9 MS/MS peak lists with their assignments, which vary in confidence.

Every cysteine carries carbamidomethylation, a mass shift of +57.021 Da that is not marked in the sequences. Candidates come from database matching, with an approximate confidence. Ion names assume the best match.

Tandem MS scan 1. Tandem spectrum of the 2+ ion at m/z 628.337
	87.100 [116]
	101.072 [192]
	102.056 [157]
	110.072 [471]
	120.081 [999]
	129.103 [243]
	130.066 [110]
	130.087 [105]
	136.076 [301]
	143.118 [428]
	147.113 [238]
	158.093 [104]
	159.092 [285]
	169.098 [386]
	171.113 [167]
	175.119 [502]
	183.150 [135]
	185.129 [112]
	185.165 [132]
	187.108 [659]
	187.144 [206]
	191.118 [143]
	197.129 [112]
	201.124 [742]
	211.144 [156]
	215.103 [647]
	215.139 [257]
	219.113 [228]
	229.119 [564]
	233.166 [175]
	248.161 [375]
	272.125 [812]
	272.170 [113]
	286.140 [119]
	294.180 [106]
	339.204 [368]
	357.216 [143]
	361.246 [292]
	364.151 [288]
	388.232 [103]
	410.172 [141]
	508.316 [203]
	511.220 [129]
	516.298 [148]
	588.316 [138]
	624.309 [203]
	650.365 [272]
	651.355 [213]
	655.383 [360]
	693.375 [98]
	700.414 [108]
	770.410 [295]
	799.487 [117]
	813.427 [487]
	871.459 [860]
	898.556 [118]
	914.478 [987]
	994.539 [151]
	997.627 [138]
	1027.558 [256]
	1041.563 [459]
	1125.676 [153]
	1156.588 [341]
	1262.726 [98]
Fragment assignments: {"y1": 175.119, "y6": 650.365, "y7": 813.427, "y8": 914.478, "y9": 1027.558, "b2": 229.119, "y1-NH3": 158.093, "a2": 201.124, "imm. F": 120.081, "imm. Y": 136.076}
First choice: DLITYSFAGLR
Conf.: 0.99
Alternatives: none
Monoisotopic mass: 1254.6608 Da
Bonds covered: 5 of 10
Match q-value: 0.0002
Order not fixed by the main ion series: D1-L2, S6-L10

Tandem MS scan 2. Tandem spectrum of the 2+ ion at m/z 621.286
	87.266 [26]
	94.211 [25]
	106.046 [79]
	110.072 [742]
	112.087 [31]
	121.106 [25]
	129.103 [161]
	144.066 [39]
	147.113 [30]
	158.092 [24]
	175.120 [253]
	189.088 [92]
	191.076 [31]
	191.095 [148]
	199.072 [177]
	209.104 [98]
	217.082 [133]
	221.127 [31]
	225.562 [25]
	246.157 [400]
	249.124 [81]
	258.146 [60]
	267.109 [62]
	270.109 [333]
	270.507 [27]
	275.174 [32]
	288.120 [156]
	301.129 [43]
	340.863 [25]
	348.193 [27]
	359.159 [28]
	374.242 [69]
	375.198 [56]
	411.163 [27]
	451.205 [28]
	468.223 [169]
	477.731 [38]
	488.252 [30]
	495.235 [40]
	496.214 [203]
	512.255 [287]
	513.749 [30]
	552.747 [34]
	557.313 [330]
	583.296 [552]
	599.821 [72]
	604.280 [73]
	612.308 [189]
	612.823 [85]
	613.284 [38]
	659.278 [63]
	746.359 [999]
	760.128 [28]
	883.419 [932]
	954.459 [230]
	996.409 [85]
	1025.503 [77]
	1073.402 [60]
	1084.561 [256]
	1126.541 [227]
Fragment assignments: {"y1": 175.120, "y2": 246.157, "y3": 375.198, "y4": 512.255, "y5": 583.296, "y6": 746.359, "y7": 883.419, "y8": 954.459, "y8(2+)": 477.731, "y9": 1025.503, "y10": 1126.541, "b2": 217.082, "b3": 288.120, "b4": 359.159, "b5": 496.214, "b6": 659.278, "b9": 996.409, "y1-NH3": 158.092, "y4-NH3": 495.235, "b2-H2O": 199.072, "b3-H2O": 270.109, "a2": 189.088, "a5": 468.223, "internal AH": 209.104, "internal HE": 267.109, "internal HY": 301.129, "imm. H": 110.072, "imm. R-NH3": 112.087}
First choice: DTAAHYAHEAR
Conf.: 0.99
Alternatives: none
Monoisotopic mass: 1240.5585 Da
Bonds covered: 10 of 10
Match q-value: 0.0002
Order not fixed by the main ion series: none

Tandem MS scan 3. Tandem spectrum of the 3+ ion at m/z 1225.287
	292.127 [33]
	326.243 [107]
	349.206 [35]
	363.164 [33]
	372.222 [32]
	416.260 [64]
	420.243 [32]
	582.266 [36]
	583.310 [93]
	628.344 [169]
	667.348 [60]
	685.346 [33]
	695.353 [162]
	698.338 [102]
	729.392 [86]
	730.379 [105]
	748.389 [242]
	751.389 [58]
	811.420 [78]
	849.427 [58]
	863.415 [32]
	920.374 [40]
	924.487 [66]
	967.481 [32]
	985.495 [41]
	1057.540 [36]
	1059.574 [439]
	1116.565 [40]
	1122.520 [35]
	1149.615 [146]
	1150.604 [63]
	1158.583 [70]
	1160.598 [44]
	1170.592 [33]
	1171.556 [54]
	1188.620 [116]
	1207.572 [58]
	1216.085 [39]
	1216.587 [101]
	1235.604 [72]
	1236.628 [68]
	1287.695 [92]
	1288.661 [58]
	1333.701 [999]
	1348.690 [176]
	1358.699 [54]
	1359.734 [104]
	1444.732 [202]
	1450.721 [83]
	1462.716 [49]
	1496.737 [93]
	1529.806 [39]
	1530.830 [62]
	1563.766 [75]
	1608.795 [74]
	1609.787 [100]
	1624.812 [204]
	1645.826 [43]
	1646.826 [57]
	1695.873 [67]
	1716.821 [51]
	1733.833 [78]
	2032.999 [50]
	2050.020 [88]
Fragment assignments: {"y3": 349.206, "y4": 420.243, "y5": 583.310, "y6": 698.338, "y7": 811.420, "y8": 924.487, "y10": 1149.615, "y11": 1236.628, "y12": 1333.701, "y12(2+)": 667.348, "y14": 1624.812, "y15": 1695.873, "b5": 582.266, "b6": 695.353, "b11": 1122.520, "b12": 1235.604, "b13": 1348.690, "b14": 1462.716, "b15": 1563.766, "b20": 2050.020, "b14-H2O": 1444.732, "b16-H2O": 1646.826, "b17-H2O": 1733.833, "b20-NH3": 2032.999, "internal YQ": 292.127, "internal QAY": 363.164, "internal PQLLDY": 730.379}
First choice: M[Oxidation]SLPHIPEGGSIINTTSVQAYQPSPQLLDYATTK
Conf.: 0.98
Alternatives: none
Monoisotopic mass: 3672.8345 Da
Bonds covered: 18 of 33
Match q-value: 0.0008
Order not fixed by the main ion series: M1-H5, P7-S11, T16-Q19, Y21-Q22, P25-Q26, T32-K34

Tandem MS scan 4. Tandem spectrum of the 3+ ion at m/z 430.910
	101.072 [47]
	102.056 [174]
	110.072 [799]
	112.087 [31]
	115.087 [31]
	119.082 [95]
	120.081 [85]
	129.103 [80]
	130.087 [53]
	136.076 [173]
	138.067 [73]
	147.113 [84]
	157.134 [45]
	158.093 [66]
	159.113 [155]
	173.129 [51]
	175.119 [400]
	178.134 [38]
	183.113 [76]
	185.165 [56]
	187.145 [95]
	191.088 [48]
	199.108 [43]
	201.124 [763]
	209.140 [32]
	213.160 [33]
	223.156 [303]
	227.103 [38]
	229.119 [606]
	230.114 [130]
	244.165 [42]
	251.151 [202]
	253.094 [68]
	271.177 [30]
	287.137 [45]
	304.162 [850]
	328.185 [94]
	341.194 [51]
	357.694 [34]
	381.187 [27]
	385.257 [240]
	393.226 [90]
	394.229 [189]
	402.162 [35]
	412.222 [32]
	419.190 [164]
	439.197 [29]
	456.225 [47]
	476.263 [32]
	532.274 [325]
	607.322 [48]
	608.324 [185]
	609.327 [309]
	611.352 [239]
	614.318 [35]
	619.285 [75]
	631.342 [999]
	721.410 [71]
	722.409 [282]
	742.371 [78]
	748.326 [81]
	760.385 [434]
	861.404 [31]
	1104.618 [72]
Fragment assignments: {"y1": 175.119, "y3": 385.257, "y5": 611.352, "y9": 1104.618, "b4": 439.197, "y1-NH3": 158.093, "y2-NH3": 271.177, "a2": 159.113, "internal HDK": 381.187, "imm. E": 102.056, "imm. H": 110.072, "imm. R-NH3": 112.087}
First choice: SVHDKLPEPLR
Conf.: 0.99
Alternatives: none
Monoisotopic mass: 1289.7092 Da
Bonds covered: 5 of 10
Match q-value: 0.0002
Order not fixed by the main ion series: S1-V2, H3-D4, K5-L6, P7-E8, P9-L10

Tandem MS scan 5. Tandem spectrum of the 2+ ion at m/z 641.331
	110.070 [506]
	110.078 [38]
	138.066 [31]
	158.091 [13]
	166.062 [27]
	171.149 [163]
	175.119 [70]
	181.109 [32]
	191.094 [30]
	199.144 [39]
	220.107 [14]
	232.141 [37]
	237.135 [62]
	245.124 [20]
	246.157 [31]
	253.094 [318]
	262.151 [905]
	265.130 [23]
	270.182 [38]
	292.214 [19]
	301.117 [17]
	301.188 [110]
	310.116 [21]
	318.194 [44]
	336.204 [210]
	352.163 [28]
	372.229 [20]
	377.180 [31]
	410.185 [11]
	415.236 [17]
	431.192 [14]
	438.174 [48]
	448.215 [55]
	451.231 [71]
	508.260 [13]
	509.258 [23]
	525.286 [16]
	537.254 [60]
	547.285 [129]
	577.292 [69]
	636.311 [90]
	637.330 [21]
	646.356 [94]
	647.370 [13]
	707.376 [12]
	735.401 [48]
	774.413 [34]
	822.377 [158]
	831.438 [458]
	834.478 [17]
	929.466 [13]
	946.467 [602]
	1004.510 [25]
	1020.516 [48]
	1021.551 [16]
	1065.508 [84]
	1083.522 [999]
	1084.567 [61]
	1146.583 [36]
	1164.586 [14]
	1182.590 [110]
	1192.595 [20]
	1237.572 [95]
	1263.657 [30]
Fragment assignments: {"y1": 175.119, "y2": 262.151, "y3": 377.180, "y4": 448.215, "y5": 547.285, "y6": 646.356, "y7": 774.413, "y8": 831.438, "y9": 946.467, "y10": 1083.522, "y11": 1182.590, "b2": 199.144, "b3": 336.204, "b4": 451.231, "b6": 636.311, "b10": 1020.516, "y1-NH3": 158.091, "y2-NH3": 245.124, "y4-NH3": 431.192, "y10-H2O": 1065.508, "y11-H2O": 1164.586, "b3-H2O": 318.194, "a2": 171.149, "internal VH": 237.135, "internal HD": 253.094, "internal VVA": 270.182, "internal DGQ": 301.117, "internal HDG": 310.116, "internal VHD": 352.163, "internal HDGQ": 438.174, "imm. H": 110.070}
First choice: VVHDGQVVADSR
Conf.: 0.99
Alternatives: none
Monoisotopic mass: 1280.6473 Da
Bonds covered: 11 of 11
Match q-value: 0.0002
Order not fixed by the main ion series: none

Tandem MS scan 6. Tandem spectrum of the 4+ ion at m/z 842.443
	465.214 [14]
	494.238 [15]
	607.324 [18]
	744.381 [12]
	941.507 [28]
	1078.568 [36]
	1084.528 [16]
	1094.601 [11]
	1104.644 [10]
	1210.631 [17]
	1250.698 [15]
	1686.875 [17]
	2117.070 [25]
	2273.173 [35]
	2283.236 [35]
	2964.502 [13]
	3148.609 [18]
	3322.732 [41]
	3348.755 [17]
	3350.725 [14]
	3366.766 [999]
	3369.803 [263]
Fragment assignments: {"y10": 1084.528, "y21": 2117.070, "y22": 2273.173, "b11": 1094.601, "b12": 1250.698, "b23": 2283.236, "y29-H2O": 2964.502, "y31-H2O": 3148.609, "prec": 3366.766}
First choice: TVALGQVRPGDRPAGATAVPRPDEVSTATYGTR
Conf.: 0.60
Alternatives: something else (prob. 0.40)

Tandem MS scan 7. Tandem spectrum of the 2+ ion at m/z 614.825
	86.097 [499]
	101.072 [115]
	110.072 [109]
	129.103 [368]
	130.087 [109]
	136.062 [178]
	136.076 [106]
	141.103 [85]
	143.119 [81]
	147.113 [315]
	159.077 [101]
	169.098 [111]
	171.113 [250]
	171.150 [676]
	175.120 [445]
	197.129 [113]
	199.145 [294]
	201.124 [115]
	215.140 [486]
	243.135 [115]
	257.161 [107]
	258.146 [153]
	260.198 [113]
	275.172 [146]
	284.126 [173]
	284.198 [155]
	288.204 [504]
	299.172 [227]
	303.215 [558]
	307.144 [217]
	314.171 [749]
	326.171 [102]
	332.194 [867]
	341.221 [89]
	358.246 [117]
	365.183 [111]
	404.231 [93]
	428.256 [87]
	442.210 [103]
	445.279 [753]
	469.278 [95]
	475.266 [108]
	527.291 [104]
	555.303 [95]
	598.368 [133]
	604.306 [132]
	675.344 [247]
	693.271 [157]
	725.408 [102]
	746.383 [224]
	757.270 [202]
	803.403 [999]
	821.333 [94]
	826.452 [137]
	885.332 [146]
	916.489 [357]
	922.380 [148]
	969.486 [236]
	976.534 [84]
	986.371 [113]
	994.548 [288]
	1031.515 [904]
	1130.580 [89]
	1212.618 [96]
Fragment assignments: {"y1": 175.120, "y5": 555.303, "y7": 725.408, "y8": 826.452, "y10": 994.548, "y10-H2O": 976.534, "imm. L/I": 86.097, "imm. H": 110.072, "imm. Y": 136.076}
First choice: AYPATGIAATHR
Conf.: 0.90
Alternatives: none
Monoisotopic mass: 1227.6360 Da
Bonds covered: 5 of 11
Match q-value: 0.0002
Order not fixed by the main ion series: A1-Y2, P3-A4, G6-I7, A8-H11

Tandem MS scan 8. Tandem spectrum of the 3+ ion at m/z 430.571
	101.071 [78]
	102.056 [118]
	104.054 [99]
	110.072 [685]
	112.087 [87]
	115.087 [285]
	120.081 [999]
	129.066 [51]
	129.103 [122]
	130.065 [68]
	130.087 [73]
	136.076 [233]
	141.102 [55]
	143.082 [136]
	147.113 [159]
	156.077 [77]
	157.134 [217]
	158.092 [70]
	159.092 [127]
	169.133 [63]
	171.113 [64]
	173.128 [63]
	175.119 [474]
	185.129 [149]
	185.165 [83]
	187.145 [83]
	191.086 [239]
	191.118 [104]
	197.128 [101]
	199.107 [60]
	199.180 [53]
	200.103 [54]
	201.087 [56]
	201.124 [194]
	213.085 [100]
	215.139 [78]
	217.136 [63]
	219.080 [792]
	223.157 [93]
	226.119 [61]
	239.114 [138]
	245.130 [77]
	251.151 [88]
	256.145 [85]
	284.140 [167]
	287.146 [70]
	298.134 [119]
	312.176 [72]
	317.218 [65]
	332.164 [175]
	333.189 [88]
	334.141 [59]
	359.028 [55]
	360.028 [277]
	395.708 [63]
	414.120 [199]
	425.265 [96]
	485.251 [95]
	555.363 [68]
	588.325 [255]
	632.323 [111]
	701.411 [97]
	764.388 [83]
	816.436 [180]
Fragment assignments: {"y1": 175.119, "y2": 312.176, "y3": 425.265, "y4": 588.325, "y5": 701.411, "y6": 816.436, "b2": 143.082, "y1-NH3": 158.092, "a2": 115.087, "internal AFD": 334.141, "imm. H": 110.072, "imm. R-NH3": 112.087, "imm. F": 120.081, "imm. Y": 136.076}
First choice: AALAFDIYIHR
Conf.: 0.99
Alternatives: none
Monoisotopic mass: 1288.6928 Da
Bonds covered: 7 of 10
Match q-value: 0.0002
Order not fixed by the main ion series: L3-F5

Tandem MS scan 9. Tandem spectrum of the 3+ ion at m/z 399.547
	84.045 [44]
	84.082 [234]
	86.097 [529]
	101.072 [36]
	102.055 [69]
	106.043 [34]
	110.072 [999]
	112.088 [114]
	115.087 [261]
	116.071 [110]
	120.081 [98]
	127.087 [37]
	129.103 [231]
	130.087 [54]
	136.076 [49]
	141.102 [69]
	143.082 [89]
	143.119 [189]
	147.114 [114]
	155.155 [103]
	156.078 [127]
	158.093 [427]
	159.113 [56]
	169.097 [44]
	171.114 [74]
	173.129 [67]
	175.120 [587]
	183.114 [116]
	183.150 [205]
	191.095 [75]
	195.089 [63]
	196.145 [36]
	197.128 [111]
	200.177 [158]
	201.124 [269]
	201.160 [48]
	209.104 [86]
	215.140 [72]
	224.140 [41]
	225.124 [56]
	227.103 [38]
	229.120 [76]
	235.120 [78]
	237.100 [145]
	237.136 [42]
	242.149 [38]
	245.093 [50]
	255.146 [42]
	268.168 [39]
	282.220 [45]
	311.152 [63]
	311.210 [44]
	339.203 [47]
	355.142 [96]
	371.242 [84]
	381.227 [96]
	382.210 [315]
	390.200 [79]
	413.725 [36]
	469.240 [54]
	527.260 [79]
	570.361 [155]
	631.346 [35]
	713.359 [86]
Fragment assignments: {"y1": 147.114, "y4": 390.200, "y5": 527.260, "y7": 713.359, "y8(2+)": 413.725, "b2": 143.082, "b3": 242.149, "y1-H2O": 129.103, "y1-NH3": 130.087, "y9-H2O(2+)": 469.240, "b3-H2O": 224.140, "a2": 115.087, "imm. E-H2O": 84.045, "imm. K-NH3": 84.082, "imm. L/I": 86.097, "imm. E": 102.055, "imm. H": 110.072}
First choice: AAVELSVHGGEK
Conf.: 0.99
Alternatives: none
Monoisotopic mass: 1195.6197 Da
Bonds covered: 7 of 11
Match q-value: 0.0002
Order not fixed by the main ion series: S6-V7, G9-E11

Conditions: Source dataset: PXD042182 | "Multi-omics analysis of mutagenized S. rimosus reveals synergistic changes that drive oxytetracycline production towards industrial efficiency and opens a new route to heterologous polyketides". Origin (species): Streptomyces rimosus subsp. rimosus. Proteolytic enzyme: trypsin. Run on Q Exactive HF. Charge deconvolution was applied to those fragments whose charge was readable.